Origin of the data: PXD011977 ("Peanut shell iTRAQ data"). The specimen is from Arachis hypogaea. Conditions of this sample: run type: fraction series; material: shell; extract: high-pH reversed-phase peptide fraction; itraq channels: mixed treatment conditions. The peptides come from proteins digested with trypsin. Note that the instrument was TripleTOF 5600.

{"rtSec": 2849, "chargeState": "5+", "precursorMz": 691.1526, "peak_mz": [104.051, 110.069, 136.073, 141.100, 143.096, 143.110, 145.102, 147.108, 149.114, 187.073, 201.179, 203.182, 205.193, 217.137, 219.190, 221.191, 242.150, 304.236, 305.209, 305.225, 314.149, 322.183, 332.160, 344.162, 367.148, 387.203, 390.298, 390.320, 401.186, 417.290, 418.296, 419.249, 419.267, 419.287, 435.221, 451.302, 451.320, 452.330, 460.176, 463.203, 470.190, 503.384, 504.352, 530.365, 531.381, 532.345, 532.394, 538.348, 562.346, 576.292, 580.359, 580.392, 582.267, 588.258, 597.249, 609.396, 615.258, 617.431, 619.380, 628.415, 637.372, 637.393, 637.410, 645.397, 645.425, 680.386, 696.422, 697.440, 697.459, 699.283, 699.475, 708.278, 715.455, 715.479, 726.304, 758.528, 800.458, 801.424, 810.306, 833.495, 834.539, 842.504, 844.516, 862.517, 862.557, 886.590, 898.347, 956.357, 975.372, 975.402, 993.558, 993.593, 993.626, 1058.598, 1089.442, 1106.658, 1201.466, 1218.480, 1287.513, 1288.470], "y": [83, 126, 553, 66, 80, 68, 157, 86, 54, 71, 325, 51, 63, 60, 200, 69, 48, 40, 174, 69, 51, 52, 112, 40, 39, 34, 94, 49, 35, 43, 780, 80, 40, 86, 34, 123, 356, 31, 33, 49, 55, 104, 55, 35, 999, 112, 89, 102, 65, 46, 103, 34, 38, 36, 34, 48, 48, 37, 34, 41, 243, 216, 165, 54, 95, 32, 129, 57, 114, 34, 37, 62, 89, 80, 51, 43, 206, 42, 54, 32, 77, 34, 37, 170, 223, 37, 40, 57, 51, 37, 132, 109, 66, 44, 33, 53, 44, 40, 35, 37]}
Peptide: [iTRAQ8plex]-IIPSFMIQGGDFTHGN[Deamidated]GMGGESIYGEK[iTRAQ8plex]
Assignment confidence: 65%
Competing matches: [iTRAQ8plex]-IIPSFMIQGGDFTHGNGMGGESIYGEK[iTRAQ8plex] isolated at M+1 20%; none of these 15%
Protein match: Peptidyl-prolyl cis-trans isomerase (Ahy_A01g004413, A0A445EW07)
Position in protein: 91-117
Observed mass: 3450.727 Da
Assignments (first sequence):
451.320: y_1
580.359: y_2
637.393: y_3
800.458: y_4
418.296: b_1
531.381: b_2
715.455: b_4
862.517: b_5
993.558: b_6
1106.658: b_7
562.346: y_2-H2O
619.380: y_3-H2O
697.459: b_4-H2O
844.516: b_5-H2O
390.298: a_1
503.384: a_2
834.539: a_5
187.073: GE internal
242.150: IQ internal
314.149: PSF-H2O internal
332.160: PSF internal
463.203: PSFM internal
104.051: immonium M
110.069: immonium H
136.073: immonium Y